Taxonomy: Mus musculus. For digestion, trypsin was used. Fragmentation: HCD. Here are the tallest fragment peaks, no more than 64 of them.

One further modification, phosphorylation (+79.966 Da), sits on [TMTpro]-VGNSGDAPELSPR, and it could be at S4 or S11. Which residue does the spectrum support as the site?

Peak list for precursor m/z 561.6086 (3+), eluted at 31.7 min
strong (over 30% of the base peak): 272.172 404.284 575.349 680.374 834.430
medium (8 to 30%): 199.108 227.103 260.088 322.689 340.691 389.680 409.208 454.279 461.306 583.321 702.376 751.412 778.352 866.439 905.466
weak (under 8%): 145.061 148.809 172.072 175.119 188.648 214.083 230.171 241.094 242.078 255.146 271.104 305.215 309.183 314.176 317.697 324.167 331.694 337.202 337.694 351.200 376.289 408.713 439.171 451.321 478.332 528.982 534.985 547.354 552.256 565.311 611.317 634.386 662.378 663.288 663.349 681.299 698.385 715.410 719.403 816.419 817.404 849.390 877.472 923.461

The modification lies on S11, hence [TMTpro]-VGNSGDAPELS[Phospho]PR. A fit to y6²⁺ at 389.680, y6 at 778.352 and b6 at 834.430 is obtained with S11 and not with S4.

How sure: 0.99
Annotated peaks:
y6-H3PO4 680.374
b6 834.430
b3 575.349
y2 272.172
b1 404.284
y4-H3PO4 454.279
b2 461.306
y5-H3PO4 583.321
y6²⁺ 389.680
y6 778.352
y7-H3PO4 751.412
y6-H3PO4²⁺ 340.691
b5-NH3 702.376
b7 905.466
internal-SGD 260.088
internal-PE 227.103
y8-H3PO4 866.439
internal-PE-CO 199.108
a1 376.289
intact tag 305.215
b6-NH3 817.404
b4 662.378
y5 681.299
y1 175.119
b5 719.403
a3 547.354
y5-H2O 663.288
y9-H3PO4 923.461
y4 552.256
internal-SG 145.061
a7 877.472
internal-GN 172.072
y3 439.171
y2-NH3 255.146
a4 634.386
y7 849.390
internal-SGD-H2O 242.078
b6-H2O 816.419